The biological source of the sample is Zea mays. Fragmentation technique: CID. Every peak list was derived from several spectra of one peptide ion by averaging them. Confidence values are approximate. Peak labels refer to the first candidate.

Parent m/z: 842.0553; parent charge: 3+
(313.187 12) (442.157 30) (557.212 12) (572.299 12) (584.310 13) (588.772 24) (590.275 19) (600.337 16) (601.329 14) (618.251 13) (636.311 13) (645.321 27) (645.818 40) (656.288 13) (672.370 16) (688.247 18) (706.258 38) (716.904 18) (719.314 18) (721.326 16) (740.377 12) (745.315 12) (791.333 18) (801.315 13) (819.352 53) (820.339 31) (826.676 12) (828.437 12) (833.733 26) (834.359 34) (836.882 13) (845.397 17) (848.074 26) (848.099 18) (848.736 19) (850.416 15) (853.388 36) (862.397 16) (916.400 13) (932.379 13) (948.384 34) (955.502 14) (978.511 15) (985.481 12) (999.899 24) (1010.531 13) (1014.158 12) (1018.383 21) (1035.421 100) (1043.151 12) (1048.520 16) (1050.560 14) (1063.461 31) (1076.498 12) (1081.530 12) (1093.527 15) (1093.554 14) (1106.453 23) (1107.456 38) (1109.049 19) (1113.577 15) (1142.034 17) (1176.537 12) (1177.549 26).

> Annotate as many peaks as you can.
590.275 = y5; 719.314 = y6; 834.359 = y7; 948.384 = y8; 1035.421 = y9; 1106.453 = y10; 618.251 = y11 2+; 853.388 = y15 2+; 442.157 = b3; 706.258 = b5; 819.352 = b6; 916.400 = b7; 1063.461 = b8; 1176.537 = b9; 1018.383 = y9-NH3; 688.247 = b5-H2O; 801.315 = b6-H2O; 600.337 = int PFLLE

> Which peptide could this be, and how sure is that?
YYDTYLPFLLEASNDENSDVR, firm